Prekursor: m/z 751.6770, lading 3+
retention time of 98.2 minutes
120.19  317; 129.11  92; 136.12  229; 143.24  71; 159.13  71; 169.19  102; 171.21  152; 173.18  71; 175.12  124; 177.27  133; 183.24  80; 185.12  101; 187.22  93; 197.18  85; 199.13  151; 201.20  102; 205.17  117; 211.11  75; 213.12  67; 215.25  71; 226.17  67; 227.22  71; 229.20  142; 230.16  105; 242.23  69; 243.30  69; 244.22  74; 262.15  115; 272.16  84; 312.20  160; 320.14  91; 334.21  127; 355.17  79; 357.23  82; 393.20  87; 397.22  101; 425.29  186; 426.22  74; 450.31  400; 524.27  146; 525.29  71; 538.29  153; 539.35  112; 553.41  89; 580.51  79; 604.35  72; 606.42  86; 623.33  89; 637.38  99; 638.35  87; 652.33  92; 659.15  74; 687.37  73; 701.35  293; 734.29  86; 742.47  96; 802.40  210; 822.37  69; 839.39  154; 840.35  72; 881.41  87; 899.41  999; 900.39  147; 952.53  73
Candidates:
1) GFEIDNYMVDGIPTYFESR | confident
Modified residues: none; Chemical formula: C102H145N23O33S; Intensity explained: 46%; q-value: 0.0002; Measured neutral mass: 2252.009 Da
Fragment assignments:
immonium F	120.19
immonium Y	136.12
y(1)	175.12
b(2)	205.17
y(2)-H2O	244.22
y(2)	262.15
b(3)	334.21
y(7)²⁺	450.31
y(4)	538.29
y(5)	701.35
y(6)	802.40
b(7)-NH3	822.37
b(7)	839.39
b(7) M+1	840.35
y(7)-H2O	881.41
y(7)	899.41
y(7) M+1	900.39

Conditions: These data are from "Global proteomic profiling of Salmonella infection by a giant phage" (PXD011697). Species sampled: Salmonella phage SPN3US. Recorded for this sample: material: cells; medium: M9CA medium with glucose. Cleaved with trypsin. The instrument used was Orbitrap Fusion Lumos. Low-resolution MS/MS; allow 0.5 m/z on fragment masses.